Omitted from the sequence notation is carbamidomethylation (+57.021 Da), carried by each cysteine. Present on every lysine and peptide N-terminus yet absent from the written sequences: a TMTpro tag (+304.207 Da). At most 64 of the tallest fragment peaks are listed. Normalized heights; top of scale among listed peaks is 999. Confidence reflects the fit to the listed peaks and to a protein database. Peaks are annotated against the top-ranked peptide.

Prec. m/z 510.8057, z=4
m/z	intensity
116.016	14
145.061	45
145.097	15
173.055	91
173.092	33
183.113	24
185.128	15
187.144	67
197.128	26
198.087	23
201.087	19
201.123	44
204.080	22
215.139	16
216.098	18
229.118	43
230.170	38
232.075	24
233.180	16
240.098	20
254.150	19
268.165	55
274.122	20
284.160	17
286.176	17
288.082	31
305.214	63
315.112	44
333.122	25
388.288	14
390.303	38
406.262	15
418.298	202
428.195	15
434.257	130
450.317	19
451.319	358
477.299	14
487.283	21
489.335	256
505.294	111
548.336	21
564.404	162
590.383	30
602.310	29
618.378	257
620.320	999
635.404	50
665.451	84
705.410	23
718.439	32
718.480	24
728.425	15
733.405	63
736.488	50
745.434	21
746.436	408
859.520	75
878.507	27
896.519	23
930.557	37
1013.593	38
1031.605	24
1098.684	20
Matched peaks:
451.32  y1
564.40  y2
665.45  y3
736.49  y4
896.52  y5
418.30  b1
489.34  b2
618.38  b3
746.44  b4
859.52  b5
930.56  b6
1031.61  b7
718.48  y4-18
878.51  y5-18
728.43  b4-18
1013.59  b7-18
390.30  a1
590.38  a3
718.44  a4
145.10  AT-28 internal
173.09  AT internal
185.13  IA internal
187.14  TL-28 internal
197.13  TL-18 internal
201.09  AE internal
204.08  CA-28 internal
215.14  TL internal
232.08  CA internal
268.17  IAT-18 internal
274.12  LC internal
286.18  IAT internal
315.11  CAT-18 internal
333.12  CAT internal
305.21  whole tag
Match: LAEQIATLCATLK, 0.99
Chemical formula: C78[13C]14H160N18[15N]4O26S | Share of listed intensity explained: 56% | Cleavages seen: 12 of 12 | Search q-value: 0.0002 | From protein: Syntaxin-binding protein 1 (Stxbp1, P61765) | Protein positions: 172-184 | Measured neutral mass: 2039.194 Da | Residues whose order the peaks leave open: none

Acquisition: Species sampled: Rattus norvegicus. The sample: material: hippocampus; time: young adult (8 weeks old at start); tmt mix: ethanol gavage and water gavage rats; fraction: 17. The digestion used trypsin. For these measurements the instrument was Q Exactive HF.